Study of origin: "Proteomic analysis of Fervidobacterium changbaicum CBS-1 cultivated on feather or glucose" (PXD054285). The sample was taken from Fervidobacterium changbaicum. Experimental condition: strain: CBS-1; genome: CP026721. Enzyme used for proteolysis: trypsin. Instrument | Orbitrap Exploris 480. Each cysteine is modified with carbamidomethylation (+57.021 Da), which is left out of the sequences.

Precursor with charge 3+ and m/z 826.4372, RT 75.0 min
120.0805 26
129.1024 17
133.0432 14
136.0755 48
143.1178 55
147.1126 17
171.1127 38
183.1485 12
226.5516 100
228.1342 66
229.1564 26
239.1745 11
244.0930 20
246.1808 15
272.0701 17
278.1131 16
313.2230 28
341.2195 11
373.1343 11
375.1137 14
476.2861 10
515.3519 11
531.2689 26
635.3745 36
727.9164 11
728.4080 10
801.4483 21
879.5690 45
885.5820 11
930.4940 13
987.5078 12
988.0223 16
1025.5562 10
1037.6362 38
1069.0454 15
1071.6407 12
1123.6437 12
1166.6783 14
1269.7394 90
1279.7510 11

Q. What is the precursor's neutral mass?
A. First m/z − 1.00728, then × 3: 2476.290 Da.

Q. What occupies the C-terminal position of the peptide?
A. That is lysine (K).

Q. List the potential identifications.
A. GLGLYNEEFGQPTGEIKEGIVVK
Chance of being right: 99%

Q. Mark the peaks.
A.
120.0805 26 imm F
129.1024 17 y1-H2O
133.0432 14 unassigned
136.0755 48 imm Y
143.1178 55 a2
147.1126 17 y1
171.1127 38 b2
183.1485 12 unassigned
226.5516 100 unassigned
228.1342 66 b3
229.1564 26 y2-NH3
239.1745 11 unassigned
244.0930 20 internal NE
246.1808 15 y2
272.0701 17 unassigned
278.1131 16 internal YN
313.2230 28 a4
341.2195 11 b4
373.1343 11 internal NEE
375.1137 14 unassigned
476.2861 10 unassigned
515.3519 11 y5
531.2689 26 unassigned
635.3745 36 y12^2
727.9164 11 y14^2
728.4080 10 unassigned
801.4483 21 y15^2
879.5690 45 unassigned
885.5820 11 y8
930.4940 13 y17^2
987.5078 12 y18^2
988.0223 16 unassigned
1025.5562 10 unassigned
1037.6362 38 unassigned
1069.0454 15 y19^2
1071.6407 12 y10
1123.6437 12 unassigned
1166.6783 14 unassigned
1269.7394 90 y12
1279.7510 11 unassigned

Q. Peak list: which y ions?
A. y1, y2, y5, y8, y10, y12, y14, y15, y17, y18 and y19.